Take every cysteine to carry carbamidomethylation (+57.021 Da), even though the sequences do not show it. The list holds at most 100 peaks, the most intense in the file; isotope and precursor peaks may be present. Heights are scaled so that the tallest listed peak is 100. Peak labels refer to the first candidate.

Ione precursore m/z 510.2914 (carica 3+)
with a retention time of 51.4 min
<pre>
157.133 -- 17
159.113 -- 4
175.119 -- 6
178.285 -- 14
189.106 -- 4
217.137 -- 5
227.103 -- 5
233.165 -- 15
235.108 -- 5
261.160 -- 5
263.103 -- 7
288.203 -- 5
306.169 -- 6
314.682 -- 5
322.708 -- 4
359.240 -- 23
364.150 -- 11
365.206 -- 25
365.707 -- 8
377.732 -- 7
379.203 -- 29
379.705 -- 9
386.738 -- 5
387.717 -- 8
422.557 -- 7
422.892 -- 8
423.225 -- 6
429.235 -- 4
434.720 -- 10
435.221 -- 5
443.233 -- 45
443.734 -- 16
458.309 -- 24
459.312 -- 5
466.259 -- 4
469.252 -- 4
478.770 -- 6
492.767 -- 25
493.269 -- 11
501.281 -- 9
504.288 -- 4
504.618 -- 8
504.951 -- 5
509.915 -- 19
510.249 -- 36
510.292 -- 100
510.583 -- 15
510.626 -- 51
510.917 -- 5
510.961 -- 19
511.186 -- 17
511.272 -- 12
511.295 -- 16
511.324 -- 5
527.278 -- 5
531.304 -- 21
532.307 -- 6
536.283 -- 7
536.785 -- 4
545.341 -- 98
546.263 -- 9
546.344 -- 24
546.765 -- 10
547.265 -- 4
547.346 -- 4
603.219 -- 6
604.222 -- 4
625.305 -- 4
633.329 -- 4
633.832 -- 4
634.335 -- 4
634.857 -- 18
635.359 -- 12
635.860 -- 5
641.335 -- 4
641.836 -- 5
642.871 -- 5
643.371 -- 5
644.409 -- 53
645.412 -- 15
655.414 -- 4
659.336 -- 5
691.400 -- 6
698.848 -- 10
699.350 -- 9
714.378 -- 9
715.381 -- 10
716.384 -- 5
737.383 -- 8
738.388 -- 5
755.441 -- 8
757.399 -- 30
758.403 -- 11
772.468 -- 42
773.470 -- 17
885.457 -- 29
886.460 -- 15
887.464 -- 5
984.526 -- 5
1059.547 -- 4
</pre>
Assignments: 175.12 y1 +R, 288.20 y2 +L, 359.24 y3 +A, 458.31 y4 +V, 545.34 y5 +S, 644.41 y6 +V, 322.71 y6²⁺, 772.47 y7 +Q, 386.74 y7²⁺, 634.86 y11²⁺, 691.40 y12²⁺ +L, 261.16 b2 +FL, 531.30 b4 +RN, 314.68 b5²⁺ +P, 757.40 b6 +E, 379.20 b6²⁺, 885.46 b7 +Q, 443.23 b7²⁺, 984.53 b8 +V, 492.77 b8²⁺, 536.28 b9²⁺ +S, 755.44 y7-NH3, 377.73 y7-H2O²⁺, 306.17 b5-NH3²⁺, 434.72 b7-NH3²⁺, 527.28 b9-H2O²⁺, 233.17 a2, 504.29 prec-H2O³⁺, 504.62 prec-NH3³⁺, 510.29 prec³⁺, 227.10 PE internal, 379.71 b6²⁺ 13C, 435.22 b7-NH3²⁺ 13C, 443.73 b7²⁺ 13C, 459.31 y4 13C, 493.27 b8²⁺ 13C, 504.95 prec-NH3³⁺ 13C, 510.63 prec³⁺ 13C, 510.96 prec³⁺ 13C2, 511.30 prec³⁺ 13C3, 532.31 b4 13C, 536.79 b9²⁺ 13C, 546.34 y5 13C, 547.35 y5 13C2, 635.36 y11²⁺ 13C, 635.86 y11²⁺ 13C2, 645.41 y6 13C, 758.40 b6 13C, 773.47 y7 13C, 886.46 b7 13C, 887.46 b7 13C2
Peptide candidates:
1. FLRNPEQVSVALR	99%
Modified residues: none | Formula: C68H113N21O19 | Calculated monoisotopic mass: 1527.8522 Da | Precursor error: +0.1 ppm | Bond coverage: 11 of 12 | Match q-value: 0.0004 | Organism: Escherichia coli | Neutral mass: 1527.852 Da

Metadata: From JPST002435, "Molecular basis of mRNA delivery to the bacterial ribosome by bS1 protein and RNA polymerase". Biological source: Escherichia coli. Conditions of this sample: fraction: peptide SEC fraction 11. The enzyme used for digestion was trypsin. Spectrometer: Orbitrap Fusion Lumos.